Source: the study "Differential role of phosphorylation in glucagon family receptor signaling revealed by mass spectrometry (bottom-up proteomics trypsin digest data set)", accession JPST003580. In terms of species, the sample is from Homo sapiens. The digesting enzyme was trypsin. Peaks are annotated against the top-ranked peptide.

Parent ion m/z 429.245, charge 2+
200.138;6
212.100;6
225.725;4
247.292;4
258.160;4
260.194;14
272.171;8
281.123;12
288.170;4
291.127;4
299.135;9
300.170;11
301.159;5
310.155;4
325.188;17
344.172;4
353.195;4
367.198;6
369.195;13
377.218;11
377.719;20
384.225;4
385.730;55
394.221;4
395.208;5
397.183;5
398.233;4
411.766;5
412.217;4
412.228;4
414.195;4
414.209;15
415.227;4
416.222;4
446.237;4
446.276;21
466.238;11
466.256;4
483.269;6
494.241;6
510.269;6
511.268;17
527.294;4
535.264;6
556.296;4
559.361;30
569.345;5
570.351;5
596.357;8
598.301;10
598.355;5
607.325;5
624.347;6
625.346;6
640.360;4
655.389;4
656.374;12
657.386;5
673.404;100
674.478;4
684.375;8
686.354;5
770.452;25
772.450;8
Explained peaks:
260.19	y(2)+ +LK
446.28	y(3)+ +W
559.36	y(4)+ +L
673.40	y(5)+ +N
770.45	y(6)+ +P
385.73	y(6)++
299.14	b(3)+ +SPN
412.22	b(4)+ +L
598.30	b(5)+ +W
656.37	y(5)-NH3+
377.22	y(6)-NH3++
281.12	b(3)-H2O+
384.23	a(4)+
300.17	internal-LW
325.19	internal-PNL
511.27	internal-PNLW
527.29	internal-NLWL
624.35	internal-PNLWL
Best match: SPNLWLK
Confidence in the match: 0.99
Not ruled out: n/a
Modifications: none
Molecular formula: C41H64N10O10
Theoretical neutral mass: 856.4807 Da
Matched intensity: 58%
Bonds covered: 5 of 6
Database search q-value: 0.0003
Order taken from the database: L6-K7